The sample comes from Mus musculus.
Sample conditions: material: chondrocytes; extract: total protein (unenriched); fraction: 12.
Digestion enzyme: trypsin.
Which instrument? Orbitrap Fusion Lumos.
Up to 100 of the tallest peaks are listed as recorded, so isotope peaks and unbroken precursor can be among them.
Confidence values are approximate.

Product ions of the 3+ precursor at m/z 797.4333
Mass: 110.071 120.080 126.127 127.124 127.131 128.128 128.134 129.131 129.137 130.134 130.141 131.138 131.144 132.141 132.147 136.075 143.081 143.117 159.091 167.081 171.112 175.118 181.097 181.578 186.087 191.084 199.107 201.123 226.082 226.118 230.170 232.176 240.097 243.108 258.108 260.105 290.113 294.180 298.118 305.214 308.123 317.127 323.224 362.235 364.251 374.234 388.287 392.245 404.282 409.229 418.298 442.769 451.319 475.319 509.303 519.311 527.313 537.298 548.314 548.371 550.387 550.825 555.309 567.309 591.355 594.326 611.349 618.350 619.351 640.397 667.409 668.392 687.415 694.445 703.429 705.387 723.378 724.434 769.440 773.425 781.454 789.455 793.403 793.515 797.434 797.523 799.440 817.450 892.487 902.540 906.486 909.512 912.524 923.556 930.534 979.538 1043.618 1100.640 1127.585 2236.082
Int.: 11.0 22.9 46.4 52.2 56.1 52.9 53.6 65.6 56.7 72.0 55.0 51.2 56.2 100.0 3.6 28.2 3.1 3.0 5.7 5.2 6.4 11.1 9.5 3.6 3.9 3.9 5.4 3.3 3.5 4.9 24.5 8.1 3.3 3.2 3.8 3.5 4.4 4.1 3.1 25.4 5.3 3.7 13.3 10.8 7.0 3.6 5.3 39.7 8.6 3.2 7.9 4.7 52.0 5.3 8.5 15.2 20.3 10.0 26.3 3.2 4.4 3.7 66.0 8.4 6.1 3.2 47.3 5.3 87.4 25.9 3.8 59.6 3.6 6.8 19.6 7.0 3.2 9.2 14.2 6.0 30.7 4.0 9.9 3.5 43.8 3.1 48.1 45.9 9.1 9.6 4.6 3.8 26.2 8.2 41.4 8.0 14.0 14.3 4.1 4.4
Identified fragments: 126.127 [tag reporter] | 127.124 [tag reporter] | 127.131 [tag reporter] | 128.128 [tag reporter] | 128.134 [tag reporter] | 129.131 [tag reporter] | 129.137 [tag reporter] | 130.134 [tag reporter] | 130.141 [tag reporter] | 131.138 [tag reporter] | 131.144 [tag reporter] | 132.141 [tag reporter] | 132.147 [tag reporter] | 136.075 [imm. Y] | 143.117 [IG-CO internal] | 159.091 [imm. W] | 171.112 [IG internal] | 181.097 [PT-H2O internal] | 186.087 [QG internal] | 199.107 [PT internal] | 260.105 [MQ internal] | 290.113 [GYS-H2O internal] | 305.214 [intact tag] | 308.123 [GYS internal] | 317.127 [MQG internal] | 362.235 [b1] | 451.319 [y1] | 548.314 [b2] | 591.355 [a3] | 594.326 [y2-NH3] | 611.349 [y2] | 619.351 [b3] | 724.434 [y3] | 781.454 [y4] | 789.455 [a5] | 797.434 [precursor^3+] | 799.440 [b5-H2O] | 817.450 [b5] | 892.487 [y5-NH3] | 902.540 [a6] | 909.512 [y5] | 912.524 [b6-H2O] | 930.534 [b6] | 1043.618 [b7] | 1100.640 [b8] | 1127.585 [y7]
Interpretation: (tmtpro)-GWAPTLIGYSMQGLC(cam)K(tmtpro) (prob. 99%)
Modifications: a TMTpro tag on the N-terminus, carbamidomethylation on C15 and a TMTpro tag on K16; Chemical formula: C96[13C]14H174N22[15N]4O28S2; Calculated mass: 2389.2783 Da; Precursor error: -0.1 ppm; Matched intensity: 71%; Bond coverage: 13 of 15; From protein: Solute carrier family 25 member 3 (Slc25a3, Q8VEM8); Residues: 117-132; Taxon: Mus musculus; Measured neutral mass: 2389.278 Da; Order not fixed by the main ion series: P4-T5, S10-M11